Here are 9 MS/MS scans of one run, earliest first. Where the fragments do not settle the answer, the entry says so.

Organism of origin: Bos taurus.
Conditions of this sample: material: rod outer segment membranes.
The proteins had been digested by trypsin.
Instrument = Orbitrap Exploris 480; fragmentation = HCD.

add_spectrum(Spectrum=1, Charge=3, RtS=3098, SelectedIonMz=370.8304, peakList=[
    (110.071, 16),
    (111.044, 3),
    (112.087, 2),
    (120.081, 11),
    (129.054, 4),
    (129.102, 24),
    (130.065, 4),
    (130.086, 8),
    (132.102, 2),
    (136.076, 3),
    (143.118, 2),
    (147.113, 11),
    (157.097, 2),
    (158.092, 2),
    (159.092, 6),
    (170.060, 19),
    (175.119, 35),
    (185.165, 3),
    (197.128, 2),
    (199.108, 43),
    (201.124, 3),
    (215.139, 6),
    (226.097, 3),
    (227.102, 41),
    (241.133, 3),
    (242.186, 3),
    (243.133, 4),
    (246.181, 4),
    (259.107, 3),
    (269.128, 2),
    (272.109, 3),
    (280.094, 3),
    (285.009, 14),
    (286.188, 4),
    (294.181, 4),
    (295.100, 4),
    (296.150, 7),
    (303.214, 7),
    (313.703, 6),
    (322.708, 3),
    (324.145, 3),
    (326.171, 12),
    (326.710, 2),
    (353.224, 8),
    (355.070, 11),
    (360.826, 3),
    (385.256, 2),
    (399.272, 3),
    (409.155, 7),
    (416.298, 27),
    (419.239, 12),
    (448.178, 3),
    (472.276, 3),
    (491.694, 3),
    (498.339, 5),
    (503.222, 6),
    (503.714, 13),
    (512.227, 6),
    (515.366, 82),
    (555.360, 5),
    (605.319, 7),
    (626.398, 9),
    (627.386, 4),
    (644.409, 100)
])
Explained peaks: none made
Putative IDs: unidentified

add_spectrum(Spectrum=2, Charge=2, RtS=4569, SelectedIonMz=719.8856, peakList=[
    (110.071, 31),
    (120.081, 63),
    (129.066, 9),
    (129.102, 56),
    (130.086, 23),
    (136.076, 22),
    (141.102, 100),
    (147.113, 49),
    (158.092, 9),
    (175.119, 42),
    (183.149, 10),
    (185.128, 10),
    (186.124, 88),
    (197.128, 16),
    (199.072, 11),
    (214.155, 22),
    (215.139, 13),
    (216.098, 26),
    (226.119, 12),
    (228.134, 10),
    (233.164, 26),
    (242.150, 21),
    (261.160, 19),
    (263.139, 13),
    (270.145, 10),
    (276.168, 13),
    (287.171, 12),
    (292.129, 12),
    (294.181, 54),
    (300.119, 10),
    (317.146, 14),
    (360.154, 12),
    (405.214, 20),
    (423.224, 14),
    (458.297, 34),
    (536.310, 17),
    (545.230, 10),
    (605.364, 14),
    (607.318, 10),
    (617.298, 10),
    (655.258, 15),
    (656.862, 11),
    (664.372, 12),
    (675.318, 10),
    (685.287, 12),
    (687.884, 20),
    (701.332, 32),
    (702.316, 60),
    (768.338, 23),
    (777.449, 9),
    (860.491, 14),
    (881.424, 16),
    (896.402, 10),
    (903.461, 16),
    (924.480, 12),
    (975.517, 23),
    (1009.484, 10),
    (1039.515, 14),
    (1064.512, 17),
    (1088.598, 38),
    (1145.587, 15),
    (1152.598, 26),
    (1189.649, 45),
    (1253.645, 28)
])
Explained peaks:
120.08 immonium F
129.10 y1-H2O
130.09 y1-NH3
147.11 y1
186.12 b1
270.15 b2-NH3
276.17 y2-H2O
287.17 b2
294.18 y2
405.21 y3-H2O
423.22 y3
536.31 y4
664.37 y5
687.88 precursor-CH4SO 2+
777.45 y6
860.49 y7-CH4SO
903.46 b7
924.48 y7
975.52 y8-CH4SO
1039.52 y8
1088.60 y9-CH4SO
1145.59 b9
1152.60 y9
1189.65 y10-CH4SO
1253.65 y10
Putative IDs:
1. (+57.02)-KTIDM(+15.99)LQIEFK, moderate
2. K(+57.02)TIDM(+15.99)LQIEFK, very low
Too few site-determining ions to place the modification firmly.

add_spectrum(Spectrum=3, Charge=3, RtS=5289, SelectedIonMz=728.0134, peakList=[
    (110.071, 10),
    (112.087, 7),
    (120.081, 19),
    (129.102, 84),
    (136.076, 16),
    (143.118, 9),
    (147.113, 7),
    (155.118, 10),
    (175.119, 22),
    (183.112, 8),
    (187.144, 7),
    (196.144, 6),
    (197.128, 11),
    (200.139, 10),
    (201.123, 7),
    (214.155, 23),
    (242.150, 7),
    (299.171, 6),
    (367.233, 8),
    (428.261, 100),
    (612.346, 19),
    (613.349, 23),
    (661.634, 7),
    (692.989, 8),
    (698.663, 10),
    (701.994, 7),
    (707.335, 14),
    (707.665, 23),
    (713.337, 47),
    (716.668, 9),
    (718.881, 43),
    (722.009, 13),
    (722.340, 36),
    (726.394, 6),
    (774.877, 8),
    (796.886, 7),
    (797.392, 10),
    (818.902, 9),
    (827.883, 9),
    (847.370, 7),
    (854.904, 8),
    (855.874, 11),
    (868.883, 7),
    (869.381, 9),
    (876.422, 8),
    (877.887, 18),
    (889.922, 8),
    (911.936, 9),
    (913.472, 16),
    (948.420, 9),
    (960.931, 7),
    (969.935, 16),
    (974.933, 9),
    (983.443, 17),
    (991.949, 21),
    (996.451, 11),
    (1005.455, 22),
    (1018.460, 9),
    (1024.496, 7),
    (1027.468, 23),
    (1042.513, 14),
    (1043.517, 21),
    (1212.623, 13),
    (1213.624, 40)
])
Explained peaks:
112.09 immonium R-NH3
175.12 y1
183.11 b2-NH3
200.14 b2
428.26 y4
661.63 y18 3+
722.01 precursor-H2O 3+
722.34 precursor-NH3 3+
774.88 y14-NH3 2+
818.90 y15 2+
868.88 b16-H2O 2+
869.38 b16-NH3 2+
876.42 y16 2+
877.89 b16 2+
911.94 y17 2+
983.44 y18-NH3 2+
991.95 y18 2+
1018.46 y19-H2O 2+
1027.47 y19 2+
Putative IDs:
1. KAC(+57.02)ADATLSQITNNIDPVGR + a calcium ion in place of two protons (+37.947 Da) (site open), very low

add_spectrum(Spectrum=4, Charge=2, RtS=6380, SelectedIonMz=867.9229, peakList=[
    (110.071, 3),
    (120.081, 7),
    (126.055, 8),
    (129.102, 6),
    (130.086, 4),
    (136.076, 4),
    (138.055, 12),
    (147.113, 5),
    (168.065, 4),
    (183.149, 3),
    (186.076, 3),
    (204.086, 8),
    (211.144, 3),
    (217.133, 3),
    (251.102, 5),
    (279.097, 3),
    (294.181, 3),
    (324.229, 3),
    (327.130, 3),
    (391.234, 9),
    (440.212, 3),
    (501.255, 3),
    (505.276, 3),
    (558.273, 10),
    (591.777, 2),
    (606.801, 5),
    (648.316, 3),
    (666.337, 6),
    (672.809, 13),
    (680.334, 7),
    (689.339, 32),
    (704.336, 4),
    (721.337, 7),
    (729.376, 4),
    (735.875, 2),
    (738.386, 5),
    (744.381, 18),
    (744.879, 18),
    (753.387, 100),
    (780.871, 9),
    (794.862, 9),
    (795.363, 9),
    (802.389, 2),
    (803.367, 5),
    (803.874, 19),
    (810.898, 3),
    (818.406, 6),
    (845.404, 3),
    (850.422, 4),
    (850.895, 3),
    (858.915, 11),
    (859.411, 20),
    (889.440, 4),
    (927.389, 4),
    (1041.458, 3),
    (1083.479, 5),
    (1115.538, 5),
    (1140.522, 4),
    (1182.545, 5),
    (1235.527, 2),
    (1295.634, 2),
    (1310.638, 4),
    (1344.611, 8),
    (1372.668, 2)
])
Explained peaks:
120.08 immonium F
129.10 y1-H2O
130.09 y1-NH3
147.11 y1
183.15 internal PL-CO
211.14 internal PL
294.18 y2
324.23 internal PLL
327.13 b3
391.23 y3
440.21 b4
505.28 y4
591.78 y11 2+
648.32 y12 2+
744.38 y14-H2O 2+
744.88 y14-NH3 2+
753.39 y14 2+
802.39 y15-NH3 2+
810.90 y15 2+
858.92 precursor-H2O 2+
859.41 precursor-NH3 2+
927.39 y8
1083.48 y10
1182.55 y11
1295.63 y12
1344.61 b13
Putative IDs:
1. NDPLLVGVPASENPFK and a calcium ion in place of two protons (+37.947 Da), position not fixed by the fragments, high

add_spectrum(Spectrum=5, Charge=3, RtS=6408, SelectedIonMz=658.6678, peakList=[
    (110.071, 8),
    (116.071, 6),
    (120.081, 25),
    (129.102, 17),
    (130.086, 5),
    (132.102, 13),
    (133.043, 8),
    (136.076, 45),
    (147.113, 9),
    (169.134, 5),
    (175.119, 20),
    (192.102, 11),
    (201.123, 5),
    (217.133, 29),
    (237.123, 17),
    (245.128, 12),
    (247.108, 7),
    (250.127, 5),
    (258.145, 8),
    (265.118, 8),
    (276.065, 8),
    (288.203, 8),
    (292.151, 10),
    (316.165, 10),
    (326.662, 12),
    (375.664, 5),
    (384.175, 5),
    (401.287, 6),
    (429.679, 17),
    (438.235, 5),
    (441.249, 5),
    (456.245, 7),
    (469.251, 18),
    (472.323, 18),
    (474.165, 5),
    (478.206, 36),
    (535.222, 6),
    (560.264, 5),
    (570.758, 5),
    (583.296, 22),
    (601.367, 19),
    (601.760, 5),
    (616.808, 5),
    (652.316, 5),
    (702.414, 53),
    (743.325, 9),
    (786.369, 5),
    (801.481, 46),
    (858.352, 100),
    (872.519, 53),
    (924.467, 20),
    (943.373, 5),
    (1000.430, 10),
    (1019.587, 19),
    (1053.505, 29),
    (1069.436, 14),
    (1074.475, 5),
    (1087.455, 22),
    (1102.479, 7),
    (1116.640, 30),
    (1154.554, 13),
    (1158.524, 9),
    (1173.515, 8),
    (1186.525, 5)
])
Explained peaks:
120.08 immonium F
133.04 immonium C(cam)
175.12 y1
201.12 internal VT
217.13 internal PF-CO
245.13 internal PF
276.07 internal C(+57.02)D
288.20 y2
292.15 b5 2+
316.17 internal PFA
401.29 y3
429.68 b7 2+
469.25 b4
472.32 y4
478.21 b8 2+
583.30 b5
601.37 y5
702.41 y6
743.33 b6
801.48 y7
858.35 b7
872.52 y8
1019.59 y9
1074.48 a9
1102.48 b9
1116.64 y10
1173.52 b10
Putative IDs:
1. (+57.02)-RPSANC(+57.02)DPFAVTEALIR, moderate

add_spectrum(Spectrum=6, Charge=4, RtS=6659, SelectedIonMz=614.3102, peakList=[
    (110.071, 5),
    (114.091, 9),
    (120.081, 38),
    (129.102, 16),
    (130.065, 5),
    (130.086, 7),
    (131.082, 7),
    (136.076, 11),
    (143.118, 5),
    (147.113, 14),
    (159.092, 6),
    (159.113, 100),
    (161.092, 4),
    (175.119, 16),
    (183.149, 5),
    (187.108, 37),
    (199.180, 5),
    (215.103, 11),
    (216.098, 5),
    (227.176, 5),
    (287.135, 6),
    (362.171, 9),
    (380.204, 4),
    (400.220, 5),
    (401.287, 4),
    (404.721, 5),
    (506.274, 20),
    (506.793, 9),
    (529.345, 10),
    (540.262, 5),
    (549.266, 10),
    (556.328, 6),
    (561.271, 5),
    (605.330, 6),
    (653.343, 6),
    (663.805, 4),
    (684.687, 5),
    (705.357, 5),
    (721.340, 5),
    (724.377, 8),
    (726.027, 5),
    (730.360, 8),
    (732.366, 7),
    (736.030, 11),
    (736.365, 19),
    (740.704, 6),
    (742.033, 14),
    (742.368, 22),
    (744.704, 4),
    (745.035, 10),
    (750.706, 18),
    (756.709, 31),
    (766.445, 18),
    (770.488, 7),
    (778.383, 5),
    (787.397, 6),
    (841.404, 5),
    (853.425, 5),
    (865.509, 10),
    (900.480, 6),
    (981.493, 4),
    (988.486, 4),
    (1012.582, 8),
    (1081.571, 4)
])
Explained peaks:
159.11 a2
175.12 y1
187.11 b2
401.29 y3
529.35 y4
540.26 y9-H2O 2+
549.27 y9 2+
684.69 y18 3+
721.34 y13 2+
756.71 y20 3+
770.49 y6
787.40 b7
900.48 b8
Putative IDs:
1. SVSEDRLLIAGTDSSDLQQILR and a calcium ion in place of two protons (+37.947 Da), position not fixed by the fragments, low

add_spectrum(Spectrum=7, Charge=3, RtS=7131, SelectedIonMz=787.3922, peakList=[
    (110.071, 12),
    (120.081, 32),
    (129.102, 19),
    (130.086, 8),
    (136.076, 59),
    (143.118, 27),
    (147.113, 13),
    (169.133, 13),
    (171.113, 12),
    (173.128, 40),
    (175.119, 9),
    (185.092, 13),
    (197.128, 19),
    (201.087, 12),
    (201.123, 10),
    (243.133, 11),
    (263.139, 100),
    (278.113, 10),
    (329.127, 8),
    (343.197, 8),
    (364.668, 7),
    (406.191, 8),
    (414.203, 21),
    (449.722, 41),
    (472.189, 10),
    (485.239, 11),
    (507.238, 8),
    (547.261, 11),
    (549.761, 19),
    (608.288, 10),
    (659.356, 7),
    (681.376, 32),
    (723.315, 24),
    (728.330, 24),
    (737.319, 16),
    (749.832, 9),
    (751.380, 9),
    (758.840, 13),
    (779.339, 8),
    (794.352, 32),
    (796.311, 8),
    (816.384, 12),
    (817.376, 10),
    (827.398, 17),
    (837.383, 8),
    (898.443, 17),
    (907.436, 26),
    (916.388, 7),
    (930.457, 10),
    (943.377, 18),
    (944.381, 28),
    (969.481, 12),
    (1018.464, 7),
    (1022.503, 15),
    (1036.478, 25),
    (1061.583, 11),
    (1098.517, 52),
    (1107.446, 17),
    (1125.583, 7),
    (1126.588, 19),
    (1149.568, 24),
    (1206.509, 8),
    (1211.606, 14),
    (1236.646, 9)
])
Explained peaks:
129.10 y1-H2O
130.09 y1-NH3
147.11 y1
364.67 b6 2+
406.19 y4
414.20 b7 2+
449.72 b8 2+
485.24 b9 2+
507.24 y5
549.76 b10 2+
608.29 y6
723.32 y7
728.33 b6
794.35 y8
827.40 b7
898.44 b8
907.44 y9
969.48 b9
1018.46 y10-H2O
1036.48 y10
1098.52 b10
1149.57 y11
1211.61 b11
Putative IDs:
1. ARED(+57.02)AQVAAEILEIADTTSGDK, very low
2. (+57.02)-AREDAQVAAEILEIADTTSGDK, very low
Too few site-determining ions to place the modification firmly.

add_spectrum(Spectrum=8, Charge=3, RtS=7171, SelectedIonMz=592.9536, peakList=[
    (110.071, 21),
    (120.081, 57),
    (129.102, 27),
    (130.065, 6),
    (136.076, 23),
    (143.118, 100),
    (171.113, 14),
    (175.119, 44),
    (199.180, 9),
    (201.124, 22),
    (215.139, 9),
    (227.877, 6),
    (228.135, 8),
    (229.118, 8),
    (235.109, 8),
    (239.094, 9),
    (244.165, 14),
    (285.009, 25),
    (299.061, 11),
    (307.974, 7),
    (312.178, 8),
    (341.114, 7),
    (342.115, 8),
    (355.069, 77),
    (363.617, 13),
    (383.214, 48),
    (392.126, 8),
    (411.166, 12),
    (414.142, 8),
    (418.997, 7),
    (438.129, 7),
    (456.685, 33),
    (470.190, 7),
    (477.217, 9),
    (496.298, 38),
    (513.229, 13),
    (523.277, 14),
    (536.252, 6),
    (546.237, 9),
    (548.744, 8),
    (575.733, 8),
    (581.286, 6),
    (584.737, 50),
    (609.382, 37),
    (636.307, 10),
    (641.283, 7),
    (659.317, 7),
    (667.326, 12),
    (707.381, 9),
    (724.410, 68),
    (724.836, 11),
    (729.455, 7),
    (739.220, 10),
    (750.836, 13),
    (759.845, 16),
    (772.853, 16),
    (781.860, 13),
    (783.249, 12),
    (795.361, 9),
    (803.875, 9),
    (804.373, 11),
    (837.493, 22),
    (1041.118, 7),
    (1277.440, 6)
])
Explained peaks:
110.07 immonium H
143.12 a2
171.11 b2
175.12 y1
201.12 internal ID-CO
215.14 internal TI
228.14 b3
229.12 internal ID
312.18 y2
383.21 y3
496.30 y4
536.25 y14 3+
609.38 y5
667.33 y11 2+
707.38 y6-NH3
724.41 y6
724.84 y12 2+
795.36 y14-NH3 2+
803.88 y14 2+
804.37 y14 2+ isotope
837.49 y7
Putative IDs:
1. GLGTDEDTIIDIIAHR with a calcium ion in place of two protons (+37.947 Da); the site is not settled, high

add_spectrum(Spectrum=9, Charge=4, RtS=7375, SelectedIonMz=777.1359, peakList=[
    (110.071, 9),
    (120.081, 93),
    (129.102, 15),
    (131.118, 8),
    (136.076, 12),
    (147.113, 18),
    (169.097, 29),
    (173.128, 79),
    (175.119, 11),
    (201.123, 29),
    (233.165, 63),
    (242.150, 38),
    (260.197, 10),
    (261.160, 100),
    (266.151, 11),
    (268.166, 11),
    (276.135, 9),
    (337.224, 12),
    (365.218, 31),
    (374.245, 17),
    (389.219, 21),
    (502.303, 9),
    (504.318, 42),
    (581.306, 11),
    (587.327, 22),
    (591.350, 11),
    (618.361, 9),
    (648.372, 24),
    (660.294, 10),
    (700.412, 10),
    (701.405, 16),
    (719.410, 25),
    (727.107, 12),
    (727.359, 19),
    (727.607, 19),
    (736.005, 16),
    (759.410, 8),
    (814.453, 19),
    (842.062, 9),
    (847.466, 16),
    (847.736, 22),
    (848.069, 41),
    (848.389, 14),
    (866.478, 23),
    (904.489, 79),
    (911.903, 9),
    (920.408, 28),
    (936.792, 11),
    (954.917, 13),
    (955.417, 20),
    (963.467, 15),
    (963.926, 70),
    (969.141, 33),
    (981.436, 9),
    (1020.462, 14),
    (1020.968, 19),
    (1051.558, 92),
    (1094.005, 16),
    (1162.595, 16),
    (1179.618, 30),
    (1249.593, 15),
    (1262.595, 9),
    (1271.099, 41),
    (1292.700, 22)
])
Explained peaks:
120.08 immonium F
173.13 a2
175.12 y1
201.12 b2
266.15 internal PPA
268.17 internal PAV
365.22 internal VPPA
587.33 y5
700.41 y6
701.41 b8-H2O
719.41 b8
727.11 y28 4+
727.36 y28 4+ isotope
727.61 y28 4+ 2nd isotope
814.45 y7
911.90 y17-NH3 2+
920.41 y17 2+
954.92 y18-H2O 2+
955.42 y18-NH3 2+
963.93 y18 2+
1020.46 y19 2+
1020.97 y19 2+ isotope
1094.01 y20 2+
1262.60 y24-NH3 2+
1271.10 y24 2+
Putative IDs:
1. TVPPAVPGVTFLSGGQSEEEASLNLNAINR and a potassium ion in place of a proton (+37.956 Da), position not fixed by the fragments, low